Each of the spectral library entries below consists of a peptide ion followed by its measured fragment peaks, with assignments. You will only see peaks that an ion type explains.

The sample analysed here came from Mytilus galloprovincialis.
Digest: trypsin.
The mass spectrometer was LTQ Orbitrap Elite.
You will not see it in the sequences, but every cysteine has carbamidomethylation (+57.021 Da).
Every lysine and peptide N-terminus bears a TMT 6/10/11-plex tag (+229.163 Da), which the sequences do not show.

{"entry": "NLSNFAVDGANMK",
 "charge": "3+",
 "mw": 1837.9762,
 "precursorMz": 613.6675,
 "mass": [120.081, 230.170, 344.213, 376.276, 429.303, 457.298, 507.317, 526.319, 544.330, 604.334, 621.359, 630.376, 658.372, 749.419, 777.444, 805.440, 848.482, 864.442, 876.477],
 "ab": [85.5, 58.9, 11.8, 35.8, 6.2, 16.9, 14.5, 8.4, 27.0, 5.5, 15.5, 16.3, 100.0, 8.6, 18.4, 37.1, 5.2, 12.9, 12.8],
 "assignment": ["imm F", "whole tag", "b1+", "y1+", "a2+", "b2+", "y2+", "b3-H2O+", "b3+", "y3-NH3+", "y3+", "a4+", "b4+", "y5+", "a5+", "b5+", "a6+", "y6+", "b6+"]}
Est. probability: 99%